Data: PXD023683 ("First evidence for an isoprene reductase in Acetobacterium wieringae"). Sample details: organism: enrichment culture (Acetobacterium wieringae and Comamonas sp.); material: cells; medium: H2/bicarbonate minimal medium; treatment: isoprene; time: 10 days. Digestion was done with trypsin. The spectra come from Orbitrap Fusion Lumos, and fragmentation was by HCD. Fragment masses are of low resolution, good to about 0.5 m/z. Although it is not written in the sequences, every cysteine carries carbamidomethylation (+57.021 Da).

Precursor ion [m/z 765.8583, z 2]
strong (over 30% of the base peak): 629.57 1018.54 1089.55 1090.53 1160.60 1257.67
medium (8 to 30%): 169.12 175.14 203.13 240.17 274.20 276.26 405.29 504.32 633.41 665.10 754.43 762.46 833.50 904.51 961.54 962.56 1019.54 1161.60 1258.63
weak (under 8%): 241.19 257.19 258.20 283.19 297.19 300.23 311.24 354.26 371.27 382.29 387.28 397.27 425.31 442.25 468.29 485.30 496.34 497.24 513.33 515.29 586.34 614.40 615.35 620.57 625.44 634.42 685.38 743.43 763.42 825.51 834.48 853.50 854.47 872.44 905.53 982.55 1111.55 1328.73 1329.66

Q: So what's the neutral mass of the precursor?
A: With 1.00728 as the proton mass, (m/z − 1.00728) × 2 = 1529.702 Da.

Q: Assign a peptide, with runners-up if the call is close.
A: MAAPAAGGAVEEAEEK
Chance of being right: 99%
Runners-up: none

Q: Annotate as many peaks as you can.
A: 629.57 is y13 2+; 1018.54 is y10; 1089.55 is y11; 1257.67 is y13; 1160.60 is y12; 1090.53 is y11 isotope; 1019.54 is y10 isotope; 203.13 is b2; 1258.63 is y13 isotope; 961.54 is y9; 1161.60 is y12 isotope; 833.50 is y7; 274.20 is b3; 665.10 is y14 2+; 175.14 is a2; 904.51 is y8; 405.29 is y3; 962.56 is y9 isotope; 276.26 is y2; 387.28 is y3-H2O; 442.25 is b5; 371.27 is b4; 834.48 is y7 isotope; 1328.73 is y14; 258.20 is y2-H2O; 496.34 is b6-NH3; 354.26 is b4-NH3; 513.33 is b6; 905.53 is y8 isotope; 257.19 is b3-NH3; 485.30 is a6; 1329.66 is y14 isotope

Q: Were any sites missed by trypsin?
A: There are none.